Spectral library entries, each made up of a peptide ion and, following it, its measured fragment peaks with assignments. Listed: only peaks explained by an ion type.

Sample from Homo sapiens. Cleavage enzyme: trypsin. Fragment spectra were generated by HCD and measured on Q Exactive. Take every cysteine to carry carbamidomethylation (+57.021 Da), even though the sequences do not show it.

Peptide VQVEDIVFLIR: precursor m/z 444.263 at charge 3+
101.0714	2	Q immonium
102.0557	2	E immonium
112.0877	2	R-NH3 immonium
120.0812	85	F immonium
158.0926	10	y1-NH3
175.1194	44	y1
185.1644	2	int(IV-CO)
199.1814	10	int(LI-CO)
200.1396	6	a2
201.1241	10	int(VE-CO)
211.1079	17	b2-NH3
213.1603	3	int(IV)
219.1493	8	int(VF-CO)
227.1761	3	int(LI)
228.1347	56	b2
229.1180	8	int(VE)
233.1658	20	int(FL-CO)
245.0767	8	int(ED)
247.1437	3	int(VF)
261.1600	16	int(FL)
271.1765	20	y2-NH3
288.2037	27	y2
327.2024	9	b3
340.1497	7	int(EDI-H2O)
344.1461	17	int(VED)
358.1620	7	int(EDI)
384.2600	2	y3-NH3
401.2879	45	y3
439.2199	3	b4-NH3
456.2453	4	b4
457.2293	7	int(VEDI)
472.2042	7	int(QVED)
531.3296	3	y4-NH3
548.3563	100	y4
571.2739	9	b5
647.4238	16	y5
684.3571	2	b6
Confidence in the match: high, 99%

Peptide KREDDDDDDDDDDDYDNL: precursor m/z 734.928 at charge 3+
203.0665	42	int(DD-CO)
229.1180	16	y2-NH3
230.0784	12	int(DN)
231.0610	100	int(DD)
246.1457	11	y2
251.1025	48	int(DY-CO)
268.1767	9	b2-NH3
279.0984	32	int(DY)
346.0900	88	int(DDD)
437.6818	28	b7^2+
461.1179	33	int(DDDD)
495.1944	14	b8^2+
529.2734	15	b4
543.7062	12	b9-H2O^2+
552.7081	17	b9^2+
610.2205	44	b10^2+
644.3028	45	b5
725.2488	69	b12^2+
759.3245	31	b6
773.7595	11	b13-H2O^2+
782.7607	37	b13^2+
831.2691	29	b14-H2O^2+
840.2767	84	b14^2+
874.3531	40	b7
989.3882	33	b8
1104.4056	29	b9
1219.4401	33	b10
1334.4705	15	b11
1449.4916	16	b12
Confidence in the match: high, 99%